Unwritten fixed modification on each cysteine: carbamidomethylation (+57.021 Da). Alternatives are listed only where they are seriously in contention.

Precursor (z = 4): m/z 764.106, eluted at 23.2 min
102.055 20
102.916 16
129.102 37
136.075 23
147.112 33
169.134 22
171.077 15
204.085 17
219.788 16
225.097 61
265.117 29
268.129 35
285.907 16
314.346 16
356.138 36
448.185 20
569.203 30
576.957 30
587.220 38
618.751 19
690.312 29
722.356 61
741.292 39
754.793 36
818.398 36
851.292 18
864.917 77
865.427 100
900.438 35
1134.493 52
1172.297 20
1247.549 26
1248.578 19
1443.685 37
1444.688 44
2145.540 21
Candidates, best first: {"SHMSGSPGPGGSNTAPSTPVIGGSDKPGMEEK": "fairly high, 90%"}
PTMs: none | Matched intensity: 71% | Cleavages seen: 12 of 31 | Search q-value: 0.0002 | From protein: Extended synaptotagmin-2 (ESYT2, A0FGR8) | Precursor neutral mass: 3052.395 Da
Annotated peaks:
102.055 20 immonium E
102.916 16 ?
129.102 37 y1-H2O
136.075 23 ?
147.112 33 y1
169.134 22 ?
171.077 15 ?
204.085 17 ?
219.788 16 ?
225.097 61 b2
265.117 29 ?
268.129 35 ?
285.907 16 ?
314.346 16 ?
356.138 36 b3
448.185 20 b10++
569.203 30 b6-H2O
576.957 30 y17+++
587.220 38 b6
618.751 19 b14-H2O++
690.312 29 y6
722.356 61 y14++
741.292 39 b8
754.793 36 ?
818.398 36 y7
851.292 18 ?
864.917 77 y17++
865.427 100 y17++ isotope
900.438 35 y18++
1134.493 52 y11
1172.297 20 ?
1247.549 26 ?
1248.578 19 ?
1443.685 37 y14
1444.688 44 y14 isotope
2145.540 21 ?

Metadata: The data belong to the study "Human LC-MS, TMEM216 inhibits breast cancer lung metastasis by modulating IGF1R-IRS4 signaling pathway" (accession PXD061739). This one is from Homo sapiens. The sample: strain: 293FT; material: cells; genotype: Flag-TMEM216 expression; treatment: Flag pull-down, bait TMEM216; extract: anti-Flag affinity eluate, SDS-PAGE gel band. The protein sample was treated with trypsin for digestion. Note that the data were acquired on Q Exactive with HCD fragmentation.